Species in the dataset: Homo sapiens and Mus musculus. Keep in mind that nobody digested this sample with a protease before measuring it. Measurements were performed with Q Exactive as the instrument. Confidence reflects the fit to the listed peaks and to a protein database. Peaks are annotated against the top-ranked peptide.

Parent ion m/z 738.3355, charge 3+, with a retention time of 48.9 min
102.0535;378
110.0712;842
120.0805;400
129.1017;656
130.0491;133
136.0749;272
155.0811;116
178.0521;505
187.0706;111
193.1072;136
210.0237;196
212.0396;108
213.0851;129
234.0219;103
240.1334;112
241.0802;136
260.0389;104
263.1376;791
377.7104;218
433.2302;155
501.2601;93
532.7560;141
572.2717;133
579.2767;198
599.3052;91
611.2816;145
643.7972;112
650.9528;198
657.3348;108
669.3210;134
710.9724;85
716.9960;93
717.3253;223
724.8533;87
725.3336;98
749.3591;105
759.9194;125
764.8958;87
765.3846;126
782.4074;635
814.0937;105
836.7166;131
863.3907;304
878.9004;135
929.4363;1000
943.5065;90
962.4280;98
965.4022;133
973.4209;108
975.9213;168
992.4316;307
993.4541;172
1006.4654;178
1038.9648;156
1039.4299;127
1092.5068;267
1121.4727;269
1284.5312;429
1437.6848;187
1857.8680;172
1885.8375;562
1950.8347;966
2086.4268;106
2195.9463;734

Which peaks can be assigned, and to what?
263.1376 is y2 | 749.3591 is y6 | 863.3907 is y7 | 992.4316 is y8 | 1121.4727 is y9 | 1284.5312 is y10 | 572.2717 is b4 | 669.3210 is b5 | 782.4074 is b6 | 929.4363 is b7 | 1092.5068 is b8 | 611.2816 is b9²⁺ | 1950.8347 is b15 | 975.9213 is b15²⁺ | 765.3846 is b6-NH3 | 716.9960 is prec-CH4SO³⁺ | 102.0535 is Imm-E | 110.0712 is Imm-H | 120.0805 is Imm-F | 136.0749 is Imm-Y | 717.3253 is prec-CH4SO³⁺ M+1

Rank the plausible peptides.
HMRFPLM[Oxidation]YEENSRENPF
Posterior probability: 0.99

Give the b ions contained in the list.
b4, b5, b6, b7, b8, b9 and b15.